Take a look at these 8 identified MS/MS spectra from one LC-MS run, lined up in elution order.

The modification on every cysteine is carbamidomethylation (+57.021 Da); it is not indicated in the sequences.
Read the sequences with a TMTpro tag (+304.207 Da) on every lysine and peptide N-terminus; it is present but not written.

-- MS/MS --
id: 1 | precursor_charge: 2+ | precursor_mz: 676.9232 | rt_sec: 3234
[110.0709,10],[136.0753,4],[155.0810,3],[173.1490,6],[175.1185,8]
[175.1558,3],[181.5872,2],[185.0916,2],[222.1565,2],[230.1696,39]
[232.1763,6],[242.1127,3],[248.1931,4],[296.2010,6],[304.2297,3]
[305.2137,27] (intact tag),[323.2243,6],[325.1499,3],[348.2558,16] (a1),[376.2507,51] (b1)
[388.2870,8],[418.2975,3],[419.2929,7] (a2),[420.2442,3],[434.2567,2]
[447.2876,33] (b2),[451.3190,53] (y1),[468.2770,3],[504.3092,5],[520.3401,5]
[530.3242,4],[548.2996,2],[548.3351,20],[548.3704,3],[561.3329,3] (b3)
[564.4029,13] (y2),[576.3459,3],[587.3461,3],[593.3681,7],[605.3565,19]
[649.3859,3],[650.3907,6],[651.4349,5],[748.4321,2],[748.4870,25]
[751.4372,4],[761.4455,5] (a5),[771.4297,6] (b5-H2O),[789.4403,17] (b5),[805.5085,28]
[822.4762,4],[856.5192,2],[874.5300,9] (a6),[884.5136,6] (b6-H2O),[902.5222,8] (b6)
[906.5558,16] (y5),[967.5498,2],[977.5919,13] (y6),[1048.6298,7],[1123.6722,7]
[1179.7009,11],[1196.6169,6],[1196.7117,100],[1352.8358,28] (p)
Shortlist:
1. AANLDLK: strong, 90%
Formula: C48[13C]14H107N11[15N]4O17
Error: -0.1 ppm
Bonds covered: 5 of 6
From protein: Transmembrane channel-like protein 1 (Tmc1, Q8R4P5)
Measured neutral mass: 1351.832 Da
Residues the ladder does not order: L4-D5

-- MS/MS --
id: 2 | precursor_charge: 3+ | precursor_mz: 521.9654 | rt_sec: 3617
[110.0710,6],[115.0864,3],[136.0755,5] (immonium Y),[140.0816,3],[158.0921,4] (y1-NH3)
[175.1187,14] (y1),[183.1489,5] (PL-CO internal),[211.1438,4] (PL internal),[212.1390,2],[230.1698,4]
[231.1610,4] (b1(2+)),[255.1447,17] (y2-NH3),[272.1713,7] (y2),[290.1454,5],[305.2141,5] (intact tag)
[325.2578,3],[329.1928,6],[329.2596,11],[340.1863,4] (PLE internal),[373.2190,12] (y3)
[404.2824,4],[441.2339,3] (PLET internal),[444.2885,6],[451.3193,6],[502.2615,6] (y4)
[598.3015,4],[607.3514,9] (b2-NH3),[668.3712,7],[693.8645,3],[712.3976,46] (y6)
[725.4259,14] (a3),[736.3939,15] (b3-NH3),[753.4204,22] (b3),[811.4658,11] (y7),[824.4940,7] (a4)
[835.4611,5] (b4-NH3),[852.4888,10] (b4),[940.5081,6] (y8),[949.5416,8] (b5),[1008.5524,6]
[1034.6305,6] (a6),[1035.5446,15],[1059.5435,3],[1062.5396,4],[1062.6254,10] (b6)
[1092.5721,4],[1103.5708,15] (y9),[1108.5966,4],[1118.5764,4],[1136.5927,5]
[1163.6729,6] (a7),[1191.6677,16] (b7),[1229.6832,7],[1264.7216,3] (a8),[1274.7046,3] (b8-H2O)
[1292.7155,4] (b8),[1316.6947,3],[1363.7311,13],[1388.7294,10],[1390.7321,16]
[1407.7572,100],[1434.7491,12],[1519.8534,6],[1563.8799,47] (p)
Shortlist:
1. RYEVPLETPR: very strong, 99%
Formula: C64[13C]7H115N17[15N]2O20
Error: +0.2 ppm
Bonds covered: 9 of 9
From protein: Lysosomal alpha-glucosidase (Gaa, P70699)
Measured neutral mass: 1562.874 Da
Residues the ladder does not order: none

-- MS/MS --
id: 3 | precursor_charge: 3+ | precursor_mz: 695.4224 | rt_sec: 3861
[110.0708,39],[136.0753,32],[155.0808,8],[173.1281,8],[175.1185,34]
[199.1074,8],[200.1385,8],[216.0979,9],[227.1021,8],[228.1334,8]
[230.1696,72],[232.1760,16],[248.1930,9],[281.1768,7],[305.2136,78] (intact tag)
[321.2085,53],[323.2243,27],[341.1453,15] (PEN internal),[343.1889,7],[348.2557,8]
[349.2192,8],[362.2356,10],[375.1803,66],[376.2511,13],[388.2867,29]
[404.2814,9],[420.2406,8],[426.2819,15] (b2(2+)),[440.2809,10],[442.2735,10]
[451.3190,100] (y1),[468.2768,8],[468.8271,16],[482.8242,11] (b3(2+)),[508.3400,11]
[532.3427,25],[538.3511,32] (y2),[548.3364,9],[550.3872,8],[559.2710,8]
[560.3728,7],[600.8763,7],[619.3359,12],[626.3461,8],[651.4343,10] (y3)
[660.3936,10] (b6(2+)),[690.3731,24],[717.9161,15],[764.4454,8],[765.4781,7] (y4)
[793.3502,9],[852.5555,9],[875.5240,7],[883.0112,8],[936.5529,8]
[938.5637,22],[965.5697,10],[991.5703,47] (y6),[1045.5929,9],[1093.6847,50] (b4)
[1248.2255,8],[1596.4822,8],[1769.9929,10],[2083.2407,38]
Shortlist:
1. KNLEPENLSK: very strong, 99%
Formula: C74[13C]21H161N17[15N]6O27
Error: -0.2 ppm
Bonds covered: 7 of 9
From protein: Microsomal triglyceride transfer protein large subunit (Mttp, O08601)
Measured neutral mass: 2083.245 Da
Residues the ladder does not order: K1-N2, P5-E6

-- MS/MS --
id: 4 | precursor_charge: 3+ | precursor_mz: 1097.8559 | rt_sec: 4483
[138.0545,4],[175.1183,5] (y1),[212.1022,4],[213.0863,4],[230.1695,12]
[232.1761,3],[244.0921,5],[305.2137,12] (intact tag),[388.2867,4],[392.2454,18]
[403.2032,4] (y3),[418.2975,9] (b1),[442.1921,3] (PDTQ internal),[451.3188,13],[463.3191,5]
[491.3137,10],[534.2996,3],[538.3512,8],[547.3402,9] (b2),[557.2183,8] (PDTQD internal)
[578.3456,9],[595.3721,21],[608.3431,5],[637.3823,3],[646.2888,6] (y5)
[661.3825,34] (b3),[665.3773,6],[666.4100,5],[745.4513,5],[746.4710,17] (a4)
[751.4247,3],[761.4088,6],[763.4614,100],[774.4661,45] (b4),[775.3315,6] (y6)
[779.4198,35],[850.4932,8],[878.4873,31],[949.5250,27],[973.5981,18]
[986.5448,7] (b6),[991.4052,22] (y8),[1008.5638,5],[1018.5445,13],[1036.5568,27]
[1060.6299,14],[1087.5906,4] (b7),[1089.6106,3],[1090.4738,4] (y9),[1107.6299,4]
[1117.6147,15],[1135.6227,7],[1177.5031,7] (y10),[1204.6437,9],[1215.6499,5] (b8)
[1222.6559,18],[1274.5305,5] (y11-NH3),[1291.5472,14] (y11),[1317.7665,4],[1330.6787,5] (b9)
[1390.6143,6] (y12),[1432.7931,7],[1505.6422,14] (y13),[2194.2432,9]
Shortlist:
1. LENLPDTQDQQTVDVNSVSEENENNR: very strong, 99%
Formula: C127[13C]7H216N38[15N]2O56
Error: -0.0 ppm
Bonds covered: 18 of 25
From protein: STE20-like serine/threonine-protein kinase (Slk, O54988)
Measured neutral mass: 3290.546 Da
Residues the ladder does not order: P5-D6, Q10-V13, S19-E20, N22-E23

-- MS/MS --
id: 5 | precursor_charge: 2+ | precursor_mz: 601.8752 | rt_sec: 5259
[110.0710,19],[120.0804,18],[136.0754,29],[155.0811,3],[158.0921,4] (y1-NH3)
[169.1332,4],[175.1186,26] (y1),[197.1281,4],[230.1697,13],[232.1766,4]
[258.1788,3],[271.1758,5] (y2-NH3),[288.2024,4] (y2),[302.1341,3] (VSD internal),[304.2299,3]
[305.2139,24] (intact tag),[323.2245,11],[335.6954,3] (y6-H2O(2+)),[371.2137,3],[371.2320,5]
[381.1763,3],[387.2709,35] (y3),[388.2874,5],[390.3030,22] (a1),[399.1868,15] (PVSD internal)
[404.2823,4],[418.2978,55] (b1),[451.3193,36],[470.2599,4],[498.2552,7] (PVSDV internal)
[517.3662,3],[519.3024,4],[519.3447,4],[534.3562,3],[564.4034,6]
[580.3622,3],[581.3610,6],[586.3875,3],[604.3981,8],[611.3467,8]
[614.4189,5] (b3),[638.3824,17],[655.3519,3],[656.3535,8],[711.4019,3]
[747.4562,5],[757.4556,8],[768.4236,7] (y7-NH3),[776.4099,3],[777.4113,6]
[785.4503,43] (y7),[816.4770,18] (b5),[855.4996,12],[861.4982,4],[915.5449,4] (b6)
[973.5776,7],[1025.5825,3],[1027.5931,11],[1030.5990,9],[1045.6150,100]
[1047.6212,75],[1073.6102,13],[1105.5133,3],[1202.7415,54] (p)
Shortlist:
1. LPVSDVLR: very strong, 99%
Formula: C48[13C]7H96N12[15N]2O15
Error: +0.3 ppm
Bonds covered: 5 of 7
From protein: Lysophosphatidylcholine acyltransferase 2 (Lpcat2, Q8BYI6)
Measured neutral mass: 1201.736 Da
Residues the ladder does not order: P2-V3, S4-D5

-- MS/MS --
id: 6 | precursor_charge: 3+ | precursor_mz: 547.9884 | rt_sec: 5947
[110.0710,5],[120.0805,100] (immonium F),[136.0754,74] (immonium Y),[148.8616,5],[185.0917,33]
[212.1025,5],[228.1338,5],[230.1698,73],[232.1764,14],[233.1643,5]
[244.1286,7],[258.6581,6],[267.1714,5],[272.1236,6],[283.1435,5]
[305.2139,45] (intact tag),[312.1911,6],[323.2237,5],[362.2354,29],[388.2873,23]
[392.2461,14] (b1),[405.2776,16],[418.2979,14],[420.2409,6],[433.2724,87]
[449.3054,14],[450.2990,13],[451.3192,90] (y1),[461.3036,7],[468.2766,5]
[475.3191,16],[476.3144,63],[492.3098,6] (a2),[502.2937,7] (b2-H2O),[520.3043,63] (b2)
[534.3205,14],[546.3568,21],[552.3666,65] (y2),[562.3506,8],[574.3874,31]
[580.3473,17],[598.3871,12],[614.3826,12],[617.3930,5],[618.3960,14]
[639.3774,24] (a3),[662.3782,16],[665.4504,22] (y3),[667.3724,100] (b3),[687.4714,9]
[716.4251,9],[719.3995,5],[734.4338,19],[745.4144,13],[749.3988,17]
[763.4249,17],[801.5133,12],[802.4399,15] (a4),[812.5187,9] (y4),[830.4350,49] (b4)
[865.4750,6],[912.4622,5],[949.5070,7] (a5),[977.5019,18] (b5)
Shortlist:
1. SQFYFLTK: very strong, 99%
Formula: C67[13C]14H122N12[15N]4O19
Error: +0.6 ppm
Bonds covered: 7 of 7
From protein: WD repeat-containing protein 75 (Wdr75, Q3U821)
Measured neutral mass: 1640.943 Da
Residues the ladder does not order: none

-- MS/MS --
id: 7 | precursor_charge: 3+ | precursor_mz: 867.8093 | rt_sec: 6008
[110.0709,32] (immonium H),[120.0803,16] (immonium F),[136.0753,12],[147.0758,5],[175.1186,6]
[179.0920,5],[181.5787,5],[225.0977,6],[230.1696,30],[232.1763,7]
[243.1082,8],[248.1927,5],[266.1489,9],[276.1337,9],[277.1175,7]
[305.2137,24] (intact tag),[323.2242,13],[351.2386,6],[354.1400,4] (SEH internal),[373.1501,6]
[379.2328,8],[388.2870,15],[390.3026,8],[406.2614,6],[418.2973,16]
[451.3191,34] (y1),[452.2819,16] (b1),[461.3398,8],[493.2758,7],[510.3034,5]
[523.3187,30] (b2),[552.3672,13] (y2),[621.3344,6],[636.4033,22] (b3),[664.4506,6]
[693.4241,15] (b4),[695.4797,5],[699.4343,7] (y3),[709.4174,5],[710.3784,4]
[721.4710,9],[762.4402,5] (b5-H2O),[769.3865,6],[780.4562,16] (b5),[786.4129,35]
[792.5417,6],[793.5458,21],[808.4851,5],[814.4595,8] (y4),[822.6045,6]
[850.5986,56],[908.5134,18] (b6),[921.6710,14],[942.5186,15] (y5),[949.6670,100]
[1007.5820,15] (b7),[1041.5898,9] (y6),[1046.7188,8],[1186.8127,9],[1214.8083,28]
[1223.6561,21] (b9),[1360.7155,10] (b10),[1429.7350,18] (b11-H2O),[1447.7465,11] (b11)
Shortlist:
1. FAIGSQVSEHSIVQDFTK: very strong, 99%
Formula: C105[13C]14H187N25[15N]4O35
Error: -1.3 ppm
Bonds covered: 16 of 17
From protein: DNA replication licensing factor MCM5 (Mcm5, P49718)
Measured neutral mass: 2600.406 Da
Residues the ladder does not order: S8-E9

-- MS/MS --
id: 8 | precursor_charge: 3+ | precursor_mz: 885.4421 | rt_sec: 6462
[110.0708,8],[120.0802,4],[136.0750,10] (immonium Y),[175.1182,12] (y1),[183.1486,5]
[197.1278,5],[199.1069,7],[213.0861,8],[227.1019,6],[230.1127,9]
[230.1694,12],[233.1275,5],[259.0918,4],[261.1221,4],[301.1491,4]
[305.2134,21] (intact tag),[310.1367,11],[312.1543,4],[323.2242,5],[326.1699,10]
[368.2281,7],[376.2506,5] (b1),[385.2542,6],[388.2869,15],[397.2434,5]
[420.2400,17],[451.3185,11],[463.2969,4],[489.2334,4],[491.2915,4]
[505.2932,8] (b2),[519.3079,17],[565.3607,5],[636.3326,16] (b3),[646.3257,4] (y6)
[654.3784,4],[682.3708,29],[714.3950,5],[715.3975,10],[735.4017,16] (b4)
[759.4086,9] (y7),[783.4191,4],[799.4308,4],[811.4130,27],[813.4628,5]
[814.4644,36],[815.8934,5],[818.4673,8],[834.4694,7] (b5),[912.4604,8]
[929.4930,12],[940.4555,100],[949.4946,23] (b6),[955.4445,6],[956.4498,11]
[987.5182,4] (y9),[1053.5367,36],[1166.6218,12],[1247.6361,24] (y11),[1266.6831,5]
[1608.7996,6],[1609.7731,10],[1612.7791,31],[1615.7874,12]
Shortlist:
1. AEMVVDPETMPYLDIANQTGR: very strong, 99%
Formula: C108[13C]7H185N27[15N]2O38S2
Error: -0.3 ppm
Bonds covered: 11 of 20
From protein: NEDD8 ultimate buster 1 (Nub1, P54729)
Measured neutral mass: 2653.304 Da
Residues the ladder does not order: P7-M10, P11-Y12, L13-D14, A16-G20
Likely also present: WSFDDVPMTPLR (2+, m/z 884.46): y3 385.25, y6 714.40, y7 813.46, b5 955.44

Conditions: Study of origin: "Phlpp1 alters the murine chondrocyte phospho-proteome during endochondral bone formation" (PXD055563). Material from Mus musculus was analysed. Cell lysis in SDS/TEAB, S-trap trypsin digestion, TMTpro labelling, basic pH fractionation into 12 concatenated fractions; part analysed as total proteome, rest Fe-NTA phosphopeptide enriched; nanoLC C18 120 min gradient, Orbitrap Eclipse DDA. Sample details: material: chondrocytes; extract: total protein (unenriched); fraction: 10. Proteolysis was carried out with trypsin.